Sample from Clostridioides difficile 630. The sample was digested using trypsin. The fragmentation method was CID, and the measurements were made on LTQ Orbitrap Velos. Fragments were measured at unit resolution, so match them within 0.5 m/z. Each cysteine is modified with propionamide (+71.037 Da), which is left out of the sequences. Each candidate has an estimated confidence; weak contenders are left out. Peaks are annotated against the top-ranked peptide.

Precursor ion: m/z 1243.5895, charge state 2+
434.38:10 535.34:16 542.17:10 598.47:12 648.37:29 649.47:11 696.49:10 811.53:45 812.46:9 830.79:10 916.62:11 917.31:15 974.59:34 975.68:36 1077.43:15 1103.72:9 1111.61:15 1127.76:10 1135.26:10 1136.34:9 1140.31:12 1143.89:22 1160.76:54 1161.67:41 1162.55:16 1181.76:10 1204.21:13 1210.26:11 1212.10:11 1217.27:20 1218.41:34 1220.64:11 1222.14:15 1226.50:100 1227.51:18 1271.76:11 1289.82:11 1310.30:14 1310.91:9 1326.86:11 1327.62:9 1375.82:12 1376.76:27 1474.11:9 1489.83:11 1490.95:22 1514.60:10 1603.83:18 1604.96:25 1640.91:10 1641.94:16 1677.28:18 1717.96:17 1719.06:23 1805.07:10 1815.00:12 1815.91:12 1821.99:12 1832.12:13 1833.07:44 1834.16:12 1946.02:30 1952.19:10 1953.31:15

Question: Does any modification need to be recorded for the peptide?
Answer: No modifications to list.

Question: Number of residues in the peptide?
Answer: 22 residues long.

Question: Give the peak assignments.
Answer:
ion	m/z
y4	434.38
y5	535.34
y6	648.37
y6 13C	649.47
y7	811.53
y7 13C	812.46
y16++	916.62
y8	974.59
y9	1103.72
b10	1111.61
y20++	1143.89
y10	1160.76
y10 13C	1161.67
b12	1326.86
y12	1375.82
y13	1489.83
y14	1603.83
y15	1717.96

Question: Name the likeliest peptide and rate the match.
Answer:
1) EALDLLNNNNSQGEYYLTDTAK: 0.99